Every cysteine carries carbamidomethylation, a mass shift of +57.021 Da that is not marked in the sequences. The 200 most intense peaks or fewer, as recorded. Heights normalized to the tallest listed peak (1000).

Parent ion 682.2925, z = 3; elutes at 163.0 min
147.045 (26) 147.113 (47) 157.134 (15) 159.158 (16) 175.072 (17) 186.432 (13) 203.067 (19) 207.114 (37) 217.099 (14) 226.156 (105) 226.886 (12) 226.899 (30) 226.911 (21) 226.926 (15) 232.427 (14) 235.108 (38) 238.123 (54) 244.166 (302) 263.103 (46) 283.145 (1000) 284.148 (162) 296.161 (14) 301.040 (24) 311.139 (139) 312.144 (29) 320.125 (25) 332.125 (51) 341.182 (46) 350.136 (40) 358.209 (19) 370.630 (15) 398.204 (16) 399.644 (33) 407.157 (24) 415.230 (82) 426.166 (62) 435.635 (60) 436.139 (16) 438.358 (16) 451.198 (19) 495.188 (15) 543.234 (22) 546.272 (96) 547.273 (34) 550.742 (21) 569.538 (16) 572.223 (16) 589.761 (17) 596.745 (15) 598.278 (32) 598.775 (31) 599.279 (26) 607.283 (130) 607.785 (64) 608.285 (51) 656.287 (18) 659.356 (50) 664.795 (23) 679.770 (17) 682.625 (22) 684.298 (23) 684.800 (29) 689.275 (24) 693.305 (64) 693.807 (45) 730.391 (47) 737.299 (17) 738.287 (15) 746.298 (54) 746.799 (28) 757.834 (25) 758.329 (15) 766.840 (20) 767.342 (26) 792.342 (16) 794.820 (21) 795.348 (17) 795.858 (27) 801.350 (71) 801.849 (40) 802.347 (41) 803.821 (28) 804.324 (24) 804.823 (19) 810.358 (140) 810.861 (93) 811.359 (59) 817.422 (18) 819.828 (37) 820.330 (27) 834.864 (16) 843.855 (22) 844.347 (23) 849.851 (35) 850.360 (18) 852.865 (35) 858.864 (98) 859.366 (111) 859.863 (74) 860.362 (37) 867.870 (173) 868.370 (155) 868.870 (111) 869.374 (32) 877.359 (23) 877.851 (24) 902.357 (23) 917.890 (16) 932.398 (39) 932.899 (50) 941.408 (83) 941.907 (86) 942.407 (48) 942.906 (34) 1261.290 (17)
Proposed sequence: no peptide assigned

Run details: The sample originates from Rattus norvegicus. The study asks whether inhaled delta-9-tetrahydrocannabinol (THC) changes the protein cargo of extracellular vesicles circulating in rat cerebrospinal fluid. Male and female rats received acute (single 1 h session) or chronic (14 days) aerosolized THC or vehicle; CSF from 3 rats of the same sex and treatment was pooled per sample and EVs were analysed by label-free proteomics. Sample conditions: strain: Wistar; material: cerebrospinal fluid extracellular vesicles; extract: size-exclusion EV isolation, RIPA lysis, tryptic digest. Peptides were generated by digestion with trypsin. Measurements were performed with Q Exactive HF-X as the instrument.